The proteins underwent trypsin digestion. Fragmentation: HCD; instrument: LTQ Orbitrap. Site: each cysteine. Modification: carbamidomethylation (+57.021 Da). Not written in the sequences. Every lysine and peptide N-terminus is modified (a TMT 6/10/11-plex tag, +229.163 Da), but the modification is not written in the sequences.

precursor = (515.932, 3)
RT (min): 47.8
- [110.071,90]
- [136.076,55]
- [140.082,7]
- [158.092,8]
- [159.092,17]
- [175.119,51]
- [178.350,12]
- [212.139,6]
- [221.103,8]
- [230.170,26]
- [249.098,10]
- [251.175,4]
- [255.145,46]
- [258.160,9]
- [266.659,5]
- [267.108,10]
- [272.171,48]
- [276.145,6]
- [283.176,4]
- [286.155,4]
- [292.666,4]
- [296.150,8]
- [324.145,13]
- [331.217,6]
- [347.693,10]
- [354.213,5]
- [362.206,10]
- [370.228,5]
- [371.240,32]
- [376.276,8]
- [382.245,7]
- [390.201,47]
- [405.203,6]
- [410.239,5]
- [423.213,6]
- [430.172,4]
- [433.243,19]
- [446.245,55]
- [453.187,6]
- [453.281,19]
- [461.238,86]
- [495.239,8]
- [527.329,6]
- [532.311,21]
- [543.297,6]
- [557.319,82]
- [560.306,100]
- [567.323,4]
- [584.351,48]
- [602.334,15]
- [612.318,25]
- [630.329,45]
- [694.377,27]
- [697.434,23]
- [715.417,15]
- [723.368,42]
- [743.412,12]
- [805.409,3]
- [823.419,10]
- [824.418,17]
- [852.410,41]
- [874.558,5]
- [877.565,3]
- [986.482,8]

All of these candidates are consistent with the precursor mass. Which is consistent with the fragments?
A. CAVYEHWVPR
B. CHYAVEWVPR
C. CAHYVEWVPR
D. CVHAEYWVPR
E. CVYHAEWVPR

Final answer: A, CAVYEHWVPR. Matched b and y ions: 14 for A, 6 for B, 7 for C, 6 for D and 6 for E.

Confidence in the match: very strong
Fragment matches:
175.119  y1
272.171  y2
371.240  y3
557.319  y4
694.377  y5
347.693  y5^2
823.419  y6
986.482  y7
390.201  b1
461.238  b2
560.306  b3
723.368  b4
852.410  b5
495.239  b6^2
158.092  y1-NH3
255.145  y2-NH3
354.213  y3-NH3
805.409  y6-H2O
362.206  a1
433.243  a2
532.311  a3
824.418  a5
249.098  int EH-H2O
258.160  int WV-CO
267.108  int EH
286.155  int WV
296.150  int HW-CO
324.145  int HW
423.213  int HWV
430.172  int YEH
453.187  int EHW
110.071  immonium H
136.076  immonium Y
159.092  immonium W
230.170  intact tag